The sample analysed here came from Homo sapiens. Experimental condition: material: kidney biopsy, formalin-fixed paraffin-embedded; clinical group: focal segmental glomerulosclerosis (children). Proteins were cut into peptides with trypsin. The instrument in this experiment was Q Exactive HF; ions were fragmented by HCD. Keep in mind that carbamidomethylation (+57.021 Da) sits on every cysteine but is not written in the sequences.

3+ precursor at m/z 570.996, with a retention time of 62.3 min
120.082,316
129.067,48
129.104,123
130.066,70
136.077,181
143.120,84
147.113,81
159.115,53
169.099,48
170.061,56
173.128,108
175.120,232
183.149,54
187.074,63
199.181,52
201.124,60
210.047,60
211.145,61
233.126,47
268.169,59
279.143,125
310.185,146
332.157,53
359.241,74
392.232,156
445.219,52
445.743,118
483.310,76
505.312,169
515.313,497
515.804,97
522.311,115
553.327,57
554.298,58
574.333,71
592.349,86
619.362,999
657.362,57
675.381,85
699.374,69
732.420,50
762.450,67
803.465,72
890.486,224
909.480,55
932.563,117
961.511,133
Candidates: {"(+27.99)-IHLISTQSAIPYALR": "85%"}
Monoisotopic mass: 1709.9465 Da | Intensity explained: 57% | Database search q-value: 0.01 | Protein match: Fibrinogen gamma chain (FGG, P02679) | Protein positions: 259-273 | Measured neutral mass: 1709.966 Da
Assignments:
* 619.362 = y5
* 175.120 = y1
* 890.486 = b8-H2O
* 136.077 = Imm-Y
* 505.312 = b4
* 392.232 = b3
* 310.185 = y5(2+)
* 961.511 = b9-H2O
* 279.143 = b2
* 445.743 = b8-H2O(2+)
* 522.311 = y4
* 173.128 = int. IS-CO
* 592.349 = b5
* 675.381 = b6-H2O
* 359.241 = y3
* 803.465 = y7
* 574.333 = b5-H2O
* 211.145 = int. IP
* 201.124 = int. IS
* 183.149 = int. IP-CO